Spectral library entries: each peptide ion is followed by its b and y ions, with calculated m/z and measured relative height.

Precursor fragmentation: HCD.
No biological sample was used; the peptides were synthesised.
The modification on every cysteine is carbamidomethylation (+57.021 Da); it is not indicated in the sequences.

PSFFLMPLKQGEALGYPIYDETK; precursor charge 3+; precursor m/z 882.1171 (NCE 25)
BEGIN PEAKS
147.113 -> I=3 y1
185.092 -> I=10 b2
248.160 -> I=5 y2
332.160 -> I=11 b3
377.203 -> I=3 y3
433.219 -> I=19 y7^2
479.229 -> I=16 b4
492.230 -> I=4 y4
514.750 -> I=5 y8^2
592.313 -> I=30 b5
595.326 -> I=1 b10^2
599.803 -> I=3 y10^2
623.836 -> I=3 b11^2
655.293 -> I=8 y5
688.358 -> I=11 b12^2
723.353 -> I=53 b6
723.876 -> I=29 b13^2
768.377 -> I=4 y6
780.418 -> I=18 b14^2
792.383 -> I=7 y14^2
808.929 -> I=18 b15^2
856.430 -> I=5 y15^2
865.430 -> I=100 y7
890.461 -> I=18 b16^2
933.490 -> I=7 b8
961.499 -> I=51 y17^2
995.529 -> I=1 b18^2
1027.019 -> I=29 y18^2
1028.494 -> I=21 y8
1061.585 -> I=3 b9
1083.561 -> I=19 y19^2
1085.515 -> I=69 y9
1157.095 -> I=12 y20^2
1189.644 -> I=3 b10
1198.599 -> I=15 y10
1230.630 -> I=10 y21^2
1269.636 -> I=8 y11
1274.146 -> I=5 y22^2
1375.708 -> I=3 b12
1398.679 -> I=1 y12
1446.745 -> I=5 b13
1455.700 -> I=4 y13
1583.759 -> I=1 y14
1616.850 -> I=3 b15
1779.914 -> I=3 b16
END PEAKS

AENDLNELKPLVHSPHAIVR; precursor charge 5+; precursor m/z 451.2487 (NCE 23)
BEGIN PEAKS
175.119 -> I=5 y1
201.087 -> I=78 b2
229.658 -> I=3 y4^2
274.187 -> I=11 y2
298.187 -> I=6 y5^2
306.175 -> I=8 y8^3
315.130 -> I=2 b3
346.714 -> I=12 y6^2
387.271 -> I=9 y3
390.230 -> I=11 y7^2
409.244 -> I=46 y11^3
430.157 -> I=8 b4
451.942 -> I=15 y12^3
458.309 -> I=15 y4
458.759 -> I=25 y8^2
489.637 -> I=18 y13^3
508.293 -> I=12 y9^2
532.651 -> I=25 y14^3
564.835 -> I=6 y10^2
570.665 -> I=95 y15^3
608.360 -> I=91 y16^3
613.362 -> I=100 y11^2
619.325 -> I=3 b11^2
646.702 -> I=57 y17^3
677.409 -> I=8 y12^2
684.716 -> I=5 y18^3
692.420 -> I=14 y6
779.452 -> I=8 y7
END PEAKS

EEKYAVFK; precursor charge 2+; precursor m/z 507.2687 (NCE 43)
BEGIN PEAKS
147.113 -> I=100 y1
259.092 -> I=3 b2
294.181 -> I=98 y2
378.226 -> I=1 y6^2
387.187 -> I=4 b3
393.250 -> I=16 y3
464.287 -> I=18 y4
550.251 -> I=5 b4
621.288 -> I=7 b5
627.350 -> I=12 y5
720.356 -> I=1 b6
755.445 -> I=3 y6
END PEAKS

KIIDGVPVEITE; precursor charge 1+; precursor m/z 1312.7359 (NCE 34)
BEGIN PEAKS
242.186 -> I=4 b2
249.108 -> I=9 y2
355.270 -> I=8 b3
362.192 -> I=1 y3
470.297 -> I=25 b4
491.235 -> I=5 y4
527.319 -> I=7 b5
626.387 -> I=100 b6
687.356 -> I=55 y6
723.440 -> I=7 b7
786.424 -> I=2 y7
822.508 -> I=11 b8
843.446 -> I=2 y8
951.551 -> I=17 b9
1064.635 -> I=14 b10
1165.683 -> I=4 b11
END PEAKS

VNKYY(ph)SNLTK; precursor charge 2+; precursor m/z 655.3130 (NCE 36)
BEGIN PEAKS
147.113 -> I=51 y1
214.119 -> I=21 b2
248.160 -> I=66 y2
342.214 -> I=6 b3
361.245 -> I=15 y3
475.287 -> I=7 y4
484.710 -> I=4 y7^2
505.277 -> I=18 b4
531.736 -> I=4 b8^2
548.757 -> I=64 y8^2
562.320 -> I=23 y5
605.779 -> I=37 y9^2
748.307 -> I=5 b5
805.349 -> I=60 y6
835.339 -> I=3 b6
949.382 -> I=12 b7
968.412 -> I=100 y7
1062.466 -> I=5 b8
1096.507 -> I=26 y8
1163.513 -> I=2 b9
1210.550 -> I=4 y9
END PEAKS

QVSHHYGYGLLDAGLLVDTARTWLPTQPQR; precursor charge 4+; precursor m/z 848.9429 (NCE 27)
BEGIN PEAKS
175.119 -> I=6 y1
228.134 -> I=8 b2
363.698 -> I=13 y6^2
400.230 -> I=5 y3
420.240 -> I=4 y7^2
486.720 -> I=4 b8^2
515.230 -> I=35 b9^2
528.289 -> I=2 y4
571.773 -> I=45 b10^2
589.284 -> I=3 b5
628.315 -> I=22 b11^2
641.854 -> I=4 y10^2
677.373 -> I=3 y11^2
685.828 -> I=49 b12^2
721.347 -> I=29 b13^2
726.389 -> I=41 y6
727.897 -> I=31 y12^2
749.857 -> I=50 b14^2
751.078 -> I=2 y20^3
752.347 -> I=4 b6
785.410 -> I=40 y13^2
790.073 -> I=2 b22^3
806.399 -> I=30 b15^2
809.369 -> I=3 b7
834.944 -> I=100 y14^2
839.473 -> I=6 y7
862.941 -> I=16 b16^2
891.487 -> I=94 y15^2
912.476 -> I=4 b17^2
935.496 -> I=3 y25^3
948.029 -> I=26 y16^2
969.989 -> I=1 b18^2
972.432 -> I=3 b8
976.539 -> I=92 y17^2
981.182 -> I=3 y26^3
1012.058 -> I=47 y18^2
1020.513 -> I=3 b19^2
1025.553 -> I=2 y8
1029.454 -> I=8 b9
1055.879 -> I=6 y28^3
1069.571 -> I=91 y19^2
1126.113 -> I=27 y20^2
1126.600 -> I=43 y9
1142.538 -> I=10 b10
1182.655 -> I=2 y21^2
1184.606 -> I=2 b22^2
1211.166 -> I=4 y22^2
1277.646 -> I=3 b23^2
1334.188 -> I=2 b24^2
1370.649 -> I=1 b12
1402.740 -> I=2 y25^2
1498.707 -> I=2 b14
END PEAKS

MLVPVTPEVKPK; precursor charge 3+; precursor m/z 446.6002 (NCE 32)
BEGIN PEAKS
147.113 -> I=5 y1
236.168 -> I=2 y4^2
244.166 -> I=38 y2
245.132 -> I=100 b2
344.200 -> I=26 b3
349.216 -> I=52 y6^2
372.261 -> I=16 y3
399.740 -> I=14 y7^2
441.253 -> I=17 b4
471.329 -> I=20 y4
497.800 -> I=39 y9^2
540.321 -> I=8 b5
547.334 -> I=5 y10^2
600.372 -> I=16 y5
697.424 -> I=90 y6
798.472 -> I=49 y7
867.464 -> I=1 b8
897.540 -> I=15 y8
994.593 -> I=7 y9
END PEAKS

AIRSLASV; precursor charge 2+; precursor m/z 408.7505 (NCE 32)
BEGIN PEAKS
118.086 -> I=64 y1
185.128 -> I=4 b2
205.118 -> I=68 y2
271.176 -> I=1 b5^2
341.230 -> I=13 b3
350.211 -> I=3 b7^2
428.262 -> I=19 b4
541.346 -> I=53 b5
612.383 -> I=100 b6
632.373 -> I=14 y6
699.415 -> I=53 b7
745.457 -> I=2 y7
END PEAKS

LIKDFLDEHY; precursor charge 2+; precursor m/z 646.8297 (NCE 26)
BEGIN PEAKS
182.081 -> I=2 y1
227.175 -> I=13 b2
319.140 -> I=10 y2
355.270 -> I=2 b3
448.183 -> I=14 y3
470.297 -> I=8 b4
533.746 -> I=100 y8^2
556.293 -> I=19 b9^2
563.210 -> I=8 y4
590.288 -> I=18 y9^2
617.366 -> I=4 b5
676.294 -> I=7 y5
730.450 -> I=3 b6
823.362 -> I=12 y6
845.477 -> I=7 b7
938.389 -> I=29 y7
974.519 -> I=4 b8
1066.484 -> I=33 y8
1179.568 -> I=2 y9
END PEAKS